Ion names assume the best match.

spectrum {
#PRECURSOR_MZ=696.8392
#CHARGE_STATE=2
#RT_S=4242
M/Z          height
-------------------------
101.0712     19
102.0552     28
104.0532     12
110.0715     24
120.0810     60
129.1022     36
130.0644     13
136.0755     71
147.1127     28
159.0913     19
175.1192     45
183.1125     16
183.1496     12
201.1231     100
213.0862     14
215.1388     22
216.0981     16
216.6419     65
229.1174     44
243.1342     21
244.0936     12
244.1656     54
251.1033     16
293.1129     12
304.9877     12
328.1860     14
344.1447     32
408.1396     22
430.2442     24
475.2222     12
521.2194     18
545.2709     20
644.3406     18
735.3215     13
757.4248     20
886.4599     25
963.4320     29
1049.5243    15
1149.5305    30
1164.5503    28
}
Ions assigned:
m/z 147.1127: y1
m/z 244.1656: y2
m/z 430.2442: y3
m/z 545.2709: y4
m/z 644.3406: y5
m/z 757.4248: y6
m/z 886.4599: y7
m/z 1049.5243: y8
m/z 1164.5503: y9
m/z 229.1174: b2
m/z 344.1447: b3
m/z 963.4320: b8
m/z 129.1022: y1-H2O
m/z 201.1231: a2
m/z 215.1388: int(EL-CO)
m/z 243.1342: int(EL)
m/z 293.1129: int(YE)
m/z 328.1860: int(LVD)
m/z 408.1396: int(EDY)
m/z 521.2194: int(DYEL)
m/z 102.0552: imm E
m/z 136.0755: imm Y
m/z 159.0913: imm W
Peptide: VEDYELVDWPK
Certainty: 0.99
PTMs: none | Calculated monoisotopic mass: 1391.6609 Da | Precursor error: +2.1 ppm | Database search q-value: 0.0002

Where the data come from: Protease for the digest: trypsin. For these measurements the instrument was Q Exactive HF-X and fragmentation was done by HCD.